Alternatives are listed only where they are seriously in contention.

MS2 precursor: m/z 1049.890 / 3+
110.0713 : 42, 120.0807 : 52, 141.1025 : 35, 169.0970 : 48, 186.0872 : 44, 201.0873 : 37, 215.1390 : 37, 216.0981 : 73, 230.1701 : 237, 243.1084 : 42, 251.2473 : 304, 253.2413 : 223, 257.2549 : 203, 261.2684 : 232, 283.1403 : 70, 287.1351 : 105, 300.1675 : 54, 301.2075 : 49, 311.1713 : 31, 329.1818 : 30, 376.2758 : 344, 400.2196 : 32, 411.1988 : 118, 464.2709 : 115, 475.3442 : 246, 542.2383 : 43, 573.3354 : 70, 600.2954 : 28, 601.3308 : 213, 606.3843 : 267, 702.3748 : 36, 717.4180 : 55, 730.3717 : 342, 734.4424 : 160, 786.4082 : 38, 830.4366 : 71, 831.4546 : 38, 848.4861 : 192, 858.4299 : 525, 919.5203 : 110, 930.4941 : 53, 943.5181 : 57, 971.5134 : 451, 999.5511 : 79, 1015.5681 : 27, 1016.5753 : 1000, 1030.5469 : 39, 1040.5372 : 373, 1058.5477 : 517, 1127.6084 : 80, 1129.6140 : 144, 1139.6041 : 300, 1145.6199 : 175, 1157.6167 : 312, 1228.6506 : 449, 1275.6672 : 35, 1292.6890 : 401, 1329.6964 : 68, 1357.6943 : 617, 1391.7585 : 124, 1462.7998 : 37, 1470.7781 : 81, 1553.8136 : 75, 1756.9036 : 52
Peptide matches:
1. (tmt)-AYHEQLSVAEITNAVFEPANQMVK(tmt) [99%]
Modifications: a TMT 6/10/11-plex tag on the N-terminus and a TMT 6/10/11-plex tag on K24 | Molecular formula: C135[13C]8H225N33[15N]2O42S | Calculated mass: 3146.6476 Da | Matched intensity: 89% | Order taken from the database: T12-N13
Ion assignments:
110.0713  H immonium
120.0807  F immonium
141.1025  int(PA-CO)
169.0970  int(PA)
186.0872  int(NA)
201.0873  int(AE)
215.1390  int(IT)
216.0981  int(TN)
230.1701  whole tag
243.1084  int(NQ)
283.1403  int(PAN)
287.1351  int(TNA)
301.2075  b1
311.1713  int(QLS-H2O)
329.1818  int(QLS)
376.2758  y1
400.2196  int(ITNA)
411.1988  int(PANQ)
464.2709  b2
475.3442  y2
542.2383  int(PANQM)
573.3354  a3
601.3308  b3
606.3843  y3
702.3748  a4
717.4180  y4-NH3
730.3717  b4
734.4424  y4
830.4366  y13-H2O++
831.4546  y5-NH3
848.4861  y5
858.4299  b5
919.5203  y6
943.5181  a6
971.5134  b6
999.5511  y7-NH3
1016.5753  y7
1030.5469  a7
1040.5372  b7-H2O
1058.5477  b7
1127.6084  y8-H2O
1129.6140  a8
1139.6041  b8-H2O
1145.6199  y8
1157.6167  b8
1228.6506  b9
1275.6672  y9-NH3
1292.6890  y9
1329.6964  a10
1357.6943  b10
1391.7585  y10
1462.7998  y11
1470.7781  b11
1553.8136  b12-H2O
1756.9036  b14

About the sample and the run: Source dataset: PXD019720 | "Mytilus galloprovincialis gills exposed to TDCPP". Sample source (organism): Mytilus galloprovincialis. Conditions of this sample: run type: fraction series; material: gills; mixed conditions: control, solvent control (acetone) and TDCPP 10 µg/L at 7 and 28 days; extract: high pH reversed-phase peptide fraction; fraction: fraction 6. Cleavage enzyme: trypsin. Instrument for these spectra: LTQ Orbitrap Elite.